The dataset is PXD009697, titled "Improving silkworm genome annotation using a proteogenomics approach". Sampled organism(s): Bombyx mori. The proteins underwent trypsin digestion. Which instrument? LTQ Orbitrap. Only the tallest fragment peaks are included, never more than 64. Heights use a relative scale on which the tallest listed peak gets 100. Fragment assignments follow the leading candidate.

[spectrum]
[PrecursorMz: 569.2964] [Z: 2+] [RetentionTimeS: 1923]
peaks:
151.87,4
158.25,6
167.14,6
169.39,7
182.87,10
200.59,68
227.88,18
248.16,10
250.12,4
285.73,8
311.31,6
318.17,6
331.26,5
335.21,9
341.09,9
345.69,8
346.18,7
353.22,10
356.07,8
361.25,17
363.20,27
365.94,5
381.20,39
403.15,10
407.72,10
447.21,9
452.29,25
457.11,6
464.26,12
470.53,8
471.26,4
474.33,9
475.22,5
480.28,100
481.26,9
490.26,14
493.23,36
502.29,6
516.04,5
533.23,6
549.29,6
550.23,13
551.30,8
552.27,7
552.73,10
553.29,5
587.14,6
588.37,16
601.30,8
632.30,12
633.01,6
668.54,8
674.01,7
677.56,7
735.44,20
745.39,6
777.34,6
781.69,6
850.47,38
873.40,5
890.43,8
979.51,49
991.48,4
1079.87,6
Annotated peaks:
248.16	y2 +TK
361.25	y3 +I
474.33	y4 +I
588.37	y5 +N
735.44	y6 +F
850.47	y7 +D
979.51	y8 +E
490.26	y8^2
403.15	b4
777.34	b7 +FNI
890.43	b8 +I
991.48	b9 +T
481.26	y8-H2O^2
873.40	b8-NH3
What it could be: {"SAEDFNIITK": "90%"}
Modified residues: none
Formula: C50H80N12O18
Mass error: +6.1 ppm
Explained intensity: 26%
Bond coverage: 8 of 9
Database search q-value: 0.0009
Neutral mass: 1136.578 Da